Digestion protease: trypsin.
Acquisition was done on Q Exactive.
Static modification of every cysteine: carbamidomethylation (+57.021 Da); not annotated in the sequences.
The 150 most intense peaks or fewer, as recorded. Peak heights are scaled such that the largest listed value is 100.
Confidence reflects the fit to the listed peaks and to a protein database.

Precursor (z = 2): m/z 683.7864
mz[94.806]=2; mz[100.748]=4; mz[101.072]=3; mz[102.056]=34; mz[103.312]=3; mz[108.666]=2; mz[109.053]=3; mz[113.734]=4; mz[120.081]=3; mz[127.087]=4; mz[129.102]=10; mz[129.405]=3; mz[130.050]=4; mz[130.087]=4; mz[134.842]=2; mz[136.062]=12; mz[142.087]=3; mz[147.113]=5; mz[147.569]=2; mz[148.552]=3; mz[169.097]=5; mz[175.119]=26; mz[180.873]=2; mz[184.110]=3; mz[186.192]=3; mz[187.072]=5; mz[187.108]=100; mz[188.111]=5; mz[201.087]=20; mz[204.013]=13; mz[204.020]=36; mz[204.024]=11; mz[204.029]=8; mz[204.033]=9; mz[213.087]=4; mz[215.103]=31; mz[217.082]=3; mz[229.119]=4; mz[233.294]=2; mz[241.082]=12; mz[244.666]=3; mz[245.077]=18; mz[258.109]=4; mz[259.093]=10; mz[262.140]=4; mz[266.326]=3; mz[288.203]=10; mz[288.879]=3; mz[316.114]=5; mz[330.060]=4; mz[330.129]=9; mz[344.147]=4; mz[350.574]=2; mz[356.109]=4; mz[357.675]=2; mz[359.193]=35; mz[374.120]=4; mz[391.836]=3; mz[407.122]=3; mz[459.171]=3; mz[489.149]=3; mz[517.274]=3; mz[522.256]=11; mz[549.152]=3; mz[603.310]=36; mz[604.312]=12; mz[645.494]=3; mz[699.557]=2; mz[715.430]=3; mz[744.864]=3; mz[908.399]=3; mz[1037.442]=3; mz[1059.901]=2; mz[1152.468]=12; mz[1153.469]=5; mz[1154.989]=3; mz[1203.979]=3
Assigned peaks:
147.113 → y1 +K
262.140 → y2 +D
359.193 → y3 +P
522.256 → y4 +Y
908.399 → y7 +EQE
1037.442 → y8 +E
1152.468 → y9 +D
215.103 → b2 +DV
330.129 → b3 +D
459.171 → b4 +E
129.102 → y1-H2O
130.087 → y1-NH3
187.108 → a2
344.147 → int VDE
356.109 → int DEE-H2O
374.120 → int DEE
101.072 → imm Q
102.056 → imm E
188.111 → a2 isotope
1153.469 → y9 isotope
Proposed sequence: DVDEEQEYPDK, firm
Molecular formula: C57H83N13O26
Precursor error: +0.8 ppm
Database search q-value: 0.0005
Precursor neutral mass: 1365.558 Da